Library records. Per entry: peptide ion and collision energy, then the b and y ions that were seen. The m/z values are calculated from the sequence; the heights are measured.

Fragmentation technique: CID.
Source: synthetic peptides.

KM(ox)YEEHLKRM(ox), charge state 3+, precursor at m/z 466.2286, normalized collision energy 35
166.053=4 (y1)
276.138=1 (b2)
282.170=4 (y4++)
322.154=4 (y2)
350.700=30 (y5++)
415.221=27 (y6++)
417.676=28 (b6++)
439.201=100 (b3)
450.249=42 (y3)
474.218=2 (b7++)
479.742=4 (y7++)
561.274=29 (y8++)
563.333=12 (y4)
568.244=13 (b4)
634.792=77 (y9++)
697.286=5 (b5)
700.392=1 (y5)
829.435=1 (y6)
834.345=1 (b6)
947.429=1 (b7)
1121.541=1 (y8)

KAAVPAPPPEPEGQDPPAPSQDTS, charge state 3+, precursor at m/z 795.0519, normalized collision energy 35
269.671=1 (b6++)
318.197=2 (b7++)
322.124=2 (y3)
370.245=10 (b4)
415.250=1 (b9++)
450.183=2 (y4)
467.298=1 (b5)
479.771=4 (b10++)
528.298=3 (b11++)
537.215=2 (y5)
538.335=51 (b6)
592.819=3 (b12++)
621.330=6 (b13++)
634.268=100 (y6)
635.388=35 (b7)
685.359=20 (b14++)
705.305=7 (y7)
732.440=6 (b8)
742.873=82 (b15++)
791.399=1 (b16++)
802.358=1 (y8)
829.493=1 (b9)
839.925=2 (b17++)
899.411=33 (y9)
923.970=17 (b19++)
958.536=16 (b10)
967.486=5 (b20++)
1014.437=7 (y10)
1055.588=4 (b11)
1142.496=2 (y11)
1184.631=1 (b12)
1199.517=3 (y12)
1241.652=1 (b13)
1369.711=1 (b14)
1425.613=4 (y14)
1484.738=2 (b15)
1651.708=1 (y16)
1748.761=2 (y17)
1749.881=1 (b18)

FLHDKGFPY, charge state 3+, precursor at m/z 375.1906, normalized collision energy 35
182.081=14 (y1)
199.613=1 (b3++)
257.126=1 (b4++)
261.160=1 (b2)
279.134=6 (y2)
321.174=1 (b5++)
349.685=1 (b6++)
363.676=1 (y6++)
398.219=3 (b3)
423.219=11 (b7++)
426.202=1 (y3)
432.206=3 (y7++)
471.745=100 (b8++)
483.224=1 (y4)
488.748=4 (y8++)
513.246=1 (b4)
611.319=1 (y5)
641.341=1 (b5)
698.362=1 (b6)
726.346=1 (y6)
845.430=1 (b7)

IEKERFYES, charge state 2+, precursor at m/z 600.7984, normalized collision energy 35
235.092=2 (y2)
243.134=14 (b2)
328.690=1 (b5++)
351.166=1 (y5++)
371.229=1 (b3)
398.156=3 (y3)
402.224=1 (b6++)
479.735=67 (y7++)
483.756=9 (b7++)
500.271=8 (b4)
544.256=18 (y8++)
545.224=5 (y4)
548.277=100 (b8++)
656.373=6 (b5)
701.325=14 (y5)
803.441=8 (b6)
830.368=21 (y6)
958.463=26 (y7)
966.504=24 (b7)
1087.505=4 (y8)
1095.547=3 (b8)

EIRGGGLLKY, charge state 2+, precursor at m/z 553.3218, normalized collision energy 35
182.081=5 (y1)
243.134=1 (b2)
257.143=1 (b5++)
297.186=1 (y5++)
310.176=19 (y2)
342.195=1 (b7++)
354.208=1 (y7++)
399.235=4 (b3)
423.260=6 (y3)
432.259=1 (y8++)
456.257=1 (b4)
462.785=32 (b9++)
488.801=36 (y9++)
513.278=1 (b5)
536.344=10 (y4)
570.299=1 (b6)
593.366=1 (y5)
650.387=1 (y6)
683.383=20 (b7)
707.409=2 (y7)
796.468=100 (b8)
863.510=1 (y8)
924.562=10 (b9)
976.594=1 (y9)